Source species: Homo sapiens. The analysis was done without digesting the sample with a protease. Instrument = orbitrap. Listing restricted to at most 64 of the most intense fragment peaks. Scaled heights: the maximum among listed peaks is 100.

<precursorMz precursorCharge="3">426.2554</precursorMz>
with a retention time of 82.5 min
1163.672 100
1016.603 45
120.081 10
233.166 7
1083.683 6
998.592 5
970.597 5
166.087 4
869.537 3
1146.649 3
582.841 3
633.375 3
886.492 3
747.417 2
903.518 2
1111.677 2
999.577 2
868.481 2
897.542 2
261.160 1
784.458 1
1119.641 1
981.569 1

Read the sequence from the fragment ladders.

The neutral mass calculated from the precursor m/z 426.2554 and charge 3+ is 1275.744 Da.

We read the y series from the C-terminus, starting from water plus a proton (19.018):
y1 166.087: +147.069 = F
y(n) 633.375: +467.288 = a stretch that the mass alone does not identify
y(n) 747.417: +114.042 = N
y(n) 903.518: +156.101 = R
y(n) 1016.603: +113.085 = L/I
y(n) 1163.672: +147.069 = F
Subtract the last y ion from the whole peptide (MH+): 113.08 = L/I

Reading the b ions from the N-terminus, with a proton (1.007) as the start:
b2 261.160: +260.153 = a mass that would fit F + L/I
b(n) 897.542: +636.382 = a stretch that the mass alone does not identify
b(n) 998.592: +101.050 = T
b(n) 1111.677: +113.085 = L/I
Spacing between the final b ion and MH+ minus water: 147.06 = F

Across the two ladders, b 897.542 to the complement of y 633.375: 253.16 = a mass that would fit P + R

Reading, N- to C-terminus: LFLRN[253.16]TLF (unresolved stretches are given as masses). Each L may be isoleucine.

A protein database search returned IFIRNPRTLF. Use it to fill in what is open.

253.16 = PR (calculated 253.154)
The peptide's calculated mass is 1275.745 Da.

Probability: 99%
Fragment ions:
166.087  y1
633.375  y5
747.417  y6
903.518  y7
1016.603  y8
1163.672  y9
261.160  b2
897.542  b7
998.592  b8
1111.677  b9
886.492  y7-NH3
999.577  y8-NH3
1146.649  y9-NH3
981.569  b8-NH3
233.166  a2
970.597  a8
1083.683  a9
120.081  Imm-F